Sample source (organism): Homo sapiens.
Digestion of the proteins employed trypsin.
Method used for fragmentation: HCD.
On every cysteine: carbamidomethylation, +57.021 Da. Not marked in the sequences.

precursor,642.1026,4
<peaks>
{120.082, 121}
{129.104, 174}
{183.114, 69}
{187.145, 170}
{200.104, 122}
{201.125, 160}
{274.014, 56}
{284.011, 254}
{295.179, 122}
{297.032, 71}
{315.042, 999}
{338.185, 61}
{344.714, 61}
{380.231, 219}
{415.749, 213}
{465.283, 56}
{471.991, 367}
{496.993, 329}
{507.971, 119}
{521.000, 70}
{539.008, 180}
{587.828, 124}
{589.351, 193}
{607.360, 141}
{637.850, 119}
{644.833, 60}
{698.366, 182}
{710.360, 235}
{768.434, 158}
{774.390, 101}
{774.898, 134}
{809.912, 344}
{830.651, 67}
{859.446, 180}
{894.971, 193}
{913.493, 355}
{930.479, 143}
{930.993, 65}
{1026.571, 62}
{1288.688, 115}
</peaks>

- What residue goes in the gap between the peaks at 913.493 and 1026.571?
  The gap comes to 113.078. The residue that fits is leucine or isoleucine (L/I), residue mass 113.084.

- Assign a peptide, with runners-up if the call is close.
  1. EVKIHVAAVAQMDFISKNFVYR [very strong, 99%]

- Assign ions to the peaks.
  338.185: y2, 698.366: y5, 913.493: y7, 1026.571: y8, 1288.688: y10, 644.833: y10++, 710.360: y11++, 774.390: y12++, 809.912: y13++, 859.446: y14++, 894.971: y15++, 930.479: y16++, 607.360: b5, 589.351: b5-H2O, 295.179: b5-H2O++, 344.714: b6-H2O++, 380.231: b7-H2O++, 415.749: b8-H2O++, 465.283: b9-H2O++, 201.125: a2, 637.850: precursor-NH3++++, 200.104: int AQ, 120.082: immonium F, 774.898: y12++ isotope

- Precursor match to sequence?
  The calculated m/z comes out at 642.0966, for an error of +9.3 ppm.

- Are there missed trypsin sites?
  It contains 2, located after K3 and K17.

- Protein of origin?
  tRNA wybutosine-synthesizing protein 5 (TYW5, A2RUC4), residues 57 to 78.

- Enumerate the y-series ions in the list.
  y2, y5, y7, y8, y10, y11, y12, y13, y14, y15 and y16.